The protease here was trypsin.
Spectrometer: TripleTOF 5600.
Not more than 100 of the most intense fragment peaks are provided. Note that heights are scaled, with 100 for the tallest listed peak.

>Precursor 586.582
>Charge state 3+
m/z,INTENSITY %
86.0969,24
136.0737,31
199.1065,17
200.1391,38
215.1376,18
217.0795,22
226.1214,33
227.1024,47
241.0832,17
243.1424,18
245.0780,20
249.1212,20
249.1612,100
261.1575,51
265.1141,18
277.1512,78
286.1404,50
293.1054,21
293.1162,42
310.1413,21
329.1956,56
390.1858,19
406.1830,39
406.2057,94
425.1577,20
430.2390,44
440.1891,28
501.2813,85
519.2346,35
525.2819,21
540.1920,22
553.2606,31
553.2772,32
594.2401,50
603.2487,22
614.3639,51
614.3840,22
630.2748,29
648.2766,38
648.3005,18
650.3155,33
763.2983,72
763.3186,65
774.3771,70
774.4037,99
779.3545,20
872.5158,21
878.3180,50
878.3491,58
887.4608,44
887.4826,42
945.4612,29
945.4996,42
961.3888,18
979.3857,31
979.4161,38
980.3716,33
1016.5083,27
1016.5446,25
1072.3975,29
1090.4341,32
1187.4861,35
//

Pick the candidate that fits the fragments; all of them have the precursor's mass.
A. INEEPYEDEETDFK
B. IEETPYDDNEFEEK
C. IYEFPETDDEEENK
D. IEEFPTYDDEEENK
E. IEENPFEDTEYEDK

C, that is, IYEFPETDDEEENK. Matched b and y ions by option: 0 for A, 0 for B, 11 for C, 5 for D and 0 for E.

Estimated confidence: high, 99%
Peaks accounted for: 86.0969 is immonium L/I | 136.0737 is immonium Y | 243.1424 is y2-H2O | 249.1612 is a2 | 261.1575 is y2 | 277.1512 is b2 | 519.2346 is y4 | 553.2606 is b4 | 594.2401 is y10-H2O^2 | 603.2487 is y10^2 | 630.2748 is y5-H2O | 648.2766 is y5 | 650.3155 is b5 | 763.3186 is y6 | 779.3545 is b6 | 878.3491 is y7 | 961.3888 is y8-H2O | 979.3857 is y8 | 1090.4341 is y9-H2O | 1187.4861 is y10-H2O